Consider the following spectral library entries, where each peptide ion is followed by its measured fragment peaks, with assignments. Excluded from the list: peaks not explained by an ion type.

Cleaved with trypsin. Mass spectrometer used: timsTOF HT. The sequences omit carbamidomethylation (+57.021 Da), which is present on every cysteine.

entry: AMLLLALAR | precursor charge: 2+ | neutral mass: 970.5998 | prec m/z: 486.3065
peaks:
[229.131, 43] = y2-NH3
[316.169, 160] = b3
[359.244, 71] = y3
[430.276, 569] = y4
[543.359, 999] = y5
[656.443, 840] = y6
[769.525, 702] = y7
[900.562, 51] = y8
$$$$
Estimated confidence: 99%